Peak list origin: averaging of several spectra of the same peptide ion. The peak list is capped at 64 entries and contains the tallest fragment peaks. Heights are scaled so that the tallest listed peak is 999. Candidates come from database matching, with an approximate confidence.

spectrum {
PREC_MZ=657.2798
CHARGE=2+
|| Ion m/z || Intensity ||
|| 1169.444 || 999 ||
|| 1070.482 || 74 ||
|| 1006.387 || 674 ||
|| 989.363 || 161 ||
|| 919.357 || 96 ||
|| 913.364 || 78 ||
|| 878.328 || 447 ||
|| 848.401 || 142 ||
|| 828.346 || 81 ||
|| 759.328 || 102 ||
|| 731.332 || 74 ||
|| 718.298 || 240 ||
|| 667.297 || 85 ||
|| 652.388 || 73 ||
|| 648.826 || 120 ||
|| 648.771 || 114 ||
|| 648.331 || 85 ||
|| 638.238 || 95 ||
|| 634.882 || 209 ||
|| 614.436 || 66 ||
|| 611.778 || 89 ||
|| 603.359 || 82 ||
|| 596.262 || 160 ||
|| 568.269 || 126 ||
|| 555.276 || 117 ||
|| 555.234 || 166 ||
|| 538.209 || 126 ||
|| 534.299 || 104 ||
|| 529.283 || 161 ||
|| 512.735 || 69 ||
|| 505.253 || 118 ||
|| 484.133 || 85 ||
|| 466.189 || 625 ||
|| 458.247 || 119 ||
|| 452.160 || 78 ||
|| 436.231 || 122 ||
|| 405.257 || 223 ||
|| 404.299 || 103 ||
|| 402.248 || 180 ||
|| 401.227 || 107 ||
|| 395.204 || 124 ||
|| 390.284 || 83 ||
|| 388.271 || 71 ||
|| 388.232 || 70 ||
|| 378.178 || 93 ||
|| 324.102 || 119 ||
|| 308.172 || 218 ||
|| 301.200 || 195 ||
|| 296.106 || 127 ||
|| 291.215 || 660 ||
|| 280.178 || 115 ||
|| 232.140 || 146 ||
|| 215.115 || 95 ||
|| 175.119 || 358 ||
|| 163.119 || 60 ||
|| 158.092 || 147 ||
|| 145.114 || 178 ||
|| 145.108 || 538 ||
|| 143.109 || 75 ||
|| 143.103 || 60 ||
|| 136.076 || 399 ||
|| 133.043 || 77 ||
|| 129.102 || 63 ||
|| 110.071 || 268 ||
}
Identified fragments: 175.119 [y1] | 232.140 [y2] | 395.204 [y3] | 555.234 [y4] | 718.298 [y5] | 878.328 [y6] | 1006.387 [y7] | 308.172 [b1] | 436.231 [b2] | 596.262 [b3] | 759.328 [b4] | 919.357 [b5] | 158.092 [y1-NH3] | 215.115 [y2-NH3] | 378.178 [y3-NH3] | 538.209 [y4-NH3] | 989.363 [y7-NH3] | 280.178 [a1] | 568.269 [a3] | 731.332 [a4] | 648.771 [prec-NH3++] | 452.160 [int(QC(cam)Y)] | 484.133 [int(C(cam)YC(cam))] | 133.043 [Imm-C(cam)] | 136.076 [Imm-Y] | 145.108 [intact tag]
Candidate: (itraq4)-YQC(cam)YC(cam)YGR
P(correct): 99%
Molecular formula: C54[13C]3H80N15[15N]O16S2
Theoretical neutral mass: 1312.5451 Da
Order not shown by the fragments: none

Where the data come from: Taxonomy: Plasmodium falciparum. Fragmentation used: HCD.